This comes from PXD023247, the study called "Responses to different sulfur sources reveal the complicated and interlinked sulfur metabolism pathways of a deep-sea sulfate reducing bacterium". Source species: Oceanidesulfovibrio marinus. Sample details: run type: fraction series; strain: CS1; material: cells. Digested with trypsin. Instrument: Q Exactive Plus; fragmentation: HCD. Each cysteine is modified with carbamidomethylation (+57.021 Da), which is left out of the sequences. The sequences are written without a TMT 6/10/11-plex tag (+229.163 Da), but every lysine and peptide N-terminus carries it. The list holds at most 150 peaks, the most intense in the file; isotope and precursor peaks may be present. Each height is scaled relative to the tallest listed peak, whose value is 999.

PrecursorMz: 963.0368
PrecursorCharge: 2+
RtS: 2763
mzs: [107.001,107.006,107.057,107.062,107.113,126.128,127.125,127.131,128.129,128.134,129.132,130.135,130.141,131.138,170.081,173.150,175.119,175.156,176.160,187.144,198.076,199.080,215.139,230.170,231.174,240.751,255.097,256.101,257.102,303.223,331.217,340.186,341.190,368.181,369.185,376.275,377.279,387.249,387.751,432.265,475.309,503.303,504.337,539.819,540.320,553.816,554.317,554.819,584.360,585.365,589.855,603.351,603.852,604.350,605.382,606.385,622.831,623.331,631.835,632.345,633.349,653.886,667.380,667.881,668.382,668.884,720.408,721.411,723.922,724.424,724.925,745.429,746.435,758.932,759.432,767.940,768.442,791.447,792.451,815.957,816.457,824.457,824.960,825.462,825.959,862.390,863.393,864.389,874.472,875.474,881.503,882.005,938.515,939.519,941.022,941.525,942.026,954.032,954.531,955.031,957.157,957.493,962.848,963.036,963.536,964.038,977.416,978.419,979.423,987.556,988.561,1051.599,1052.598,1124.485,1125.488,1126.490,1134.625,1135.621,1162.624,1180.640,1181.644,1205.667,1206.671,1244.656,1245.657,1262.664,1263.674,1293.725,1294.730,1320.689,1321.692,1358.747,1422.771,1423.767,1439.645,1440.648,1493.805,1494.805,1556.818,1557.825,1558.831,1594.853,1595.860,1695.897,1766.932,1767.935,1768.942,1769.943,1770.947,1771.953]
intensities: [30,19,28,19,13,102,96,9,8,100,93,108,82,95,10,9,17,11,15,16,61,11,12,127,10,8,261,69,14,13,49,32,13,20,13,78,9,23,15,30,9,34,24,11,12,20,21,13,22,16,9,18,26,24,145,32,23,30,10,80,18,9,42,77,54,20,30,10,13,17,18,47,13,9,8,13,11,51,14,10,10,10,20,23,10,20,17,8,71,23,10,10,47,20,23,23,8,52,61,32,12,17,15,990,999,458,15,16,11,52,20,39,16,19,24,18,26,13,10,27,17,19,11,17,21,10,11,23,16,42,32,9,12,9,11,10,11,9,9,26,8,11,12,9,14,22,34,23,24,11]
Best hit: TTAELELFADTQK (99%)
Formula: C80[13C]8H143N17[15N]2O28
Calculated monoisotopic mass: 1924.0559 Da
Precursor error: +1.6 ppm
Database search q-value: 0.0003
Precursor neutral mass: 1924.059 Da
Annotated peaks: 963.536 precursor²⁺+i | 963.036 precursor²⁺ | 964.038 precursor²⁺+2i | 605.382 y3 | 230.170 intact tag | 130.135 reporter ion | 126.128 reporter ion | 128.134 reporter ion | 127.125 reporter ion | 131.138 reporter ion | 129.132 reporter ion | 130.141 reporter ion | 632.345 b4 | 376.275 y1 | 874.472 b6 | 954.531 precursor-H2O²⁺+i | 954.032 precursor-H2O²⁺ | 987.556 b7 | 791.447 y5 | 331.217 b1 | 745.429 b5 | 938.515 y6 | 1320.689 b10 | 1051.599 y7 | 503.303 b3 | 955.031 precursor-H2O²⁺+2i | 1321.692 b10+i | 606.385 y3+i | 432.265 b2 | 720.408 y4 | 1180.640 y8 | 1134.625 b8 | 504.337 y2 | 604.350 a4 | 875.474 b6+i | 1293.725 y9 | 988.561 b7+i | 939.519 y6+i | 1205.667 b9 | 633.349 b4+i | 1181.644 y8+i | 1294.730 y9+i | 1052.598 y7+i | 792.451 y5+i | 746.435 b5+i | 1135.621 b8+i | 303.223 a1 | 1422.771 y10 | 1595.860 y12+i | 1594.853 y12 | 1493.805 y11 | 1206.671 b9+i | 231.174 intact tag+i | 1162.624 y8-H2O | 721.411 y4+i | 127.131 reporter ion | 1494.805 y11+i | 1423.767 y10+i | 377.279 y1+i | 475.309 a3 | 128.129 reporter ion